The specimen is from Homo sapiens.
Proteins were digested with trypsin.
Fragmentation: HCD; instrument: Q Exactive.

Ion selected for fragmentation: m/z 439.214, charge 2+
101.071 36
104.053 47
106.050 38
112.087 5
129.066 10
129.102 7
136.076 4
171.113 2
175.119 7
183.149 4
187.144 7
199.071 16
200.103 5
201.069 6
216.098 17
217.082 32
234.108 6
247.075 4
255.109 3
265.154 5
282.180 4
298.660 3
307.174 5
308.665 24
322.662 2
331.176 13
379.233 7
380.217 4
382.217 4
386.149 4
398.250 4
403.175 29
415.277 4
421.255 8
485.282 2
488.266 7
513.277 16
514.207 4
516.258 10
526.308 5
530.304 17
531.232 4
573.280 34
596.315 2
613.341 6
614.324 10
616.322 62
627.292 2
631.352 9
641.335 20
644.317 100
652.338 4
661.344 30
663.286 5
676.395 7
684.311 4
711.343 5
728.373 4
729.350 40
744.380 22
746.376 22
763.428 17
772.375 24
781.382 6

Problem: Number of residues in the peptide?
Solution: It contains 8 residues.

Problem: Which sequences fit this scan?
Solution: MDRIGAQS
Certainty: confident, 99%
Close rivals: n/a

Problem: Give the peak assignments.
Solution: 106.05 [y1] | 234.11 [y2] | 631.35 [y6] | 746.38 [y7] | 247.08 [b2] | 403.18 [b3] | 516.26 [b4] | 573.28 [b5] | 644.32 [b6] | 322.66 [b6++] | 772.38 [b7] | 216.10 [y2-H2O] | 217.08 [y2-NH3] | 613.34 [y6-H2O] | 614.32 [y6-NH3] | 307.17 [y6-H2O++] | 728.37 [y7-H2O] | 729.35 [y7-NH3] | 386.15 [b3-NH3] | 627.29 [b6-NH3] | 488.27 [a4] | 616.32 [a6] | 744.38 [a7] | 129.07 [int(GA)] | 171.11 [int(IG)] | 200.10 [int(AQ)] | 398.25 [int(RIGA)] | 101.07 [immonium Q] | 104.05 [immonium M] | 112.09 [immonium R-NH3]

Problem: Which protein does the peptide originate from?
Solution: Natriuretic peptides A (NPPA, P01160), residues 135 to 142.